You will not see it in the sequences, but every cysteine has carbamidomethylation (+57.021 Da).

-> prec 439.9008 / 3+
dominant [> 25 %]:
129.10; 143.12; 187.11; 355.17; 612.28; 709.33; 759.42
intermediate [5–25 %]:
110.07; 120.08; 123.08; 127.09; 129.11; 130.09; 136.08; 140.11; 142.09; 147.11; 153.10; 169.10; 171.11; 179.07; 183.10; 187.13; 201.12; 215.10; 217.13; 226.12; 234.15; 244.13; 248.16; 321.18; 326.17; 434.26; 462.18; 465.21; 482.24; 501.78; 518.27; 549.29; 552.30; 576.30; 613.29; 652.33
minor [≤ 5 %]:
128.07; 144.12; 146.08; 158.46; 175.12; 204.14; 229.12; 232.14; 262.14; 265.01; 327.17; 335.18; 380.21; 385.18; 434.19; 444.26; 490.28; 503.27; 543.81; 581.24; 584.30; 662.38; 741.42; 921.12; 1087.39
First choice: DVTDKPLDLSSK [firm, 99%]
Modifications: none
Formula: C56H96N14O22
Calculated mass: 1316.6824 Da
Matched intensity: 38%
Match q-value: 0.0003
Species: Mus musculus
Observed mass: 1316.681 Da
Stretches of unproven order: D1-V2
Assigned peaks:
129.10,y1-H2O
130.09,y1-NH3
147.11,y1
187.11,a2
215.10,b2
234.15,y2
321.18,y3
326.17,internal PLD
380.21,y7 2+
434.26,y4
444.26,y8 2+
501.78,y9 2+
549.29,y5
552.30,y10 2+
662.38,y6
741.42,y7-H2O
759.42,y7

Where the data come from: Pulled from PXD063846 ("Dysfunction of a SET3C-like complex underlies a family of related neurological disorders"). In terms of species, the sample is from Mus musculus. Conditions of this sample: strain: Flp-In T-REx 293; material: cells; genotype: TBLR1 knockout; treatment: bait: wild-type TBLR1-mCherry. Digest: trypsin. Fragmented using HCD.